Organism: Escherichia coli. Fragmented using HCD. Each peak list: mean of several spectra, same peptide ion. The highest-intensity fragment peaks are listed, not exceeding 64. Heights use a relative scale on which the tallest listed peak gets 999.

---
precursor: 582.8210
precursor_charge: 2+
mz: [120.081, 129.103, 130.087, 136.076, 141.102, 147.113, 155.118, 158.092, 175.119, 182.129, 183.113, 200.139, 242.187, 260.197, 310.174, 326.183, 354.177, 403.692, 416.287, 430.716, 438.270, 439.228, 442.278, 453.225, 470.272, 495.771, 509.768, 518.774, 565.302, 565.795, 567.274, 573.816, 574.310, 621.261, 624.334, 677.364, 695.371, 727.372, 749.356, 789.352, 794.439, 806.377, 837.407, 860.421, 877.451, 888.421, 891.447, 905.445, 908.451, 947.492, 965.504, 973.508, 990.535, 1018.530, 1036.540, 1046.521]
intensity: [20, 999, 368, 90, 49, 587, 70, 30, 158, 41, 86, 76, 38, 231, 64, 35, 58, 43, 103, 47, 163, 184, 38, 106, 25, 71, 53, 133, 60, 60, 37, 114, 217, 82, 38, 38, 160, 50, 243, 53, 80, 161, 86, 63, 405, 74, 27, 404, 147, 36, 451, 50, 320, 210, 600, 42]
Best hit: KAGNVAADGVIK + a sodium ion in place of a proton (+21.982 Da) (site open) - almost certain, 99%
Protein's organism: Escherichia coli
Peak annotations:
129.10,y1-H2O
1036.54,y11
147.11,y1
965.50,y10
877.45,a10
905.45,b10
130.09,y1-NH3
990.54,a11
749.36,b8
260.20,y2
574.31,p-NH3(2+)
1018.53,b11
806.38,b9
695.37,y7
518.77,y11(2+)
573.82,p-H2O(2+)
453.23,b10(2+)
416.29,y4
183.11,b2-NH3
794.44,y8
200.14,b2
888.42,b10-NH3
354.18,b4-NH3
789.35,b9-NH3
509.77,b11(2+)
403.69,b9(2+)
182.13,b2-H2O
242.19,y2-H2O
624.33,y6
677.36,y7-H2O
442.28,a5
947.49,y10-H2O
891.45,y9-NH3
470.27,b5